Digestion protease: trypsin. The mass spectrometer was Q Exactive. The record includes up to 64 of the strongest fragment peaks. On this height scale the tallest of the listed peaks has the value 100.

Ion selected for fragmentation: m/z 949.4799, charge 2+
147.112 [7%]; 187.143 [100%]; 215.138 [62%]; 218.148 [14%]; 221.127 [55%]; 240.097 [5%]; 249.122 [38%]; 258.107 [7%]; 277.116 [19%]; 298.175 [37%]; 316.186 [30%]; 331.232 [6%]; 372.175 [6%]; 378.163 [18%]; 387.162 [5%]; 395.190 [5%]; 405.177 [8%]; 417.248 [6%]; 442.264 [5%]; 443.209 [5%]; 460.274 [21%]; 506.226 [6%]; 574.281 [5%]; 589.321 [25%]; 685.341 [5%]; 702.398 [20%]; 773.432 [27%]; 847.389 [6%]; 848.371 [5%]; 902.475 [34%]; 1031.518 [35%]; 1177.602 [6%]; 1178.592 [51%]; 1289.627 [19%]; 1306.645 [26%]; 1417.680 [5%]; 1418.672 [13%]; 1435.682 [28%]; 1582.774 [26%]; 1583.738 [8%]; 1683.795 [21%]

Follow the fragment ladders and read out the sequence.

Precursor neutral mass is 1896.945 Da (m/z 949.4799, charge state 2+).

With water plus a proton (19.018) as the starting point, the y ladder from the C-terminus reads:
y1 147.112: +128.094 = K
y2 218.148: +71.036 = A
y3 331.232: +113.084 = L/I
y4 460.274: +129.042 = E
y5 589.321: +129.047 = E
y6 702.398: +113.077 = L/I
y7 773.432: +71.034 = A
y8 902.475: +129.043 = E
y9 1031.518: +129.043 = perhaps E
y10 1178.592: +147.074 = F
y11 1306.645: +128.053 = Q
y12 1435.682: +129.037 = E
y14 1683.795: +248.113 = maybe F + T; order not shown
From the end of the y ladder to the whole peptide (MH+): 214.16 = a stretch that the mass alone does not identify

b ladder from the N-terminus, baseline proton = 1.007:
b2 215.138: +214.131 = maybe L/I + T; order not shown
b3 316.186: +101.048 = T

Joining the ladders at b 316.186 and y 1435.682: 147.09 = F

Partial sequence: [gap 214.131]TFEQF[gap 129.043]EALEELAK. Mass does not tell L from I, so L stands for either.

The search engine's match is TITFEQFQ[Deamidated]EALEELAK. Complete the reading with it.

214.131 Da is TI, whose residues add up to 214.132.
129.043 Da is Q[Deamidated], whose residues add up to 129.043.
Peptide mass: 1896.936 Da (calculated).

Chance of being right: 0.99
Matched peaks: y1 = 147.112, a2 = 187.143, b2 = 215.138, y2 = 218.148, internal-TF-CO = 221.127, internal-EQ-H2O = 240.097, internal-TF = 249.122, internal-EQ = 258.107, internal-FE = 277.116, b3-H2O = 298.175, b3 = 316.186, y3 = 331.232, internal-LEE = 372.175, internal-TFE = 378.163, internal-FEQ-H2O = 387.162, internal-FEQ = 405.177, y4-H2O = 442.264, internal-Q[Deamidated]EAL = 443.209, y4 = 460.274, b5-H2O = 574.281, y5 = 589.321, y6 = 702.398, y7 = 773.432, y8 = 902.475, y9 = 1031.518, y10 = 1178.592, y11-NH3 = 1289.627, y11 = 1306.645, y12-H2O = 1417.680, y12-NH3 = 1418.672, y12 = 1435.682, y13 = 1582.774, y14 = 1683.795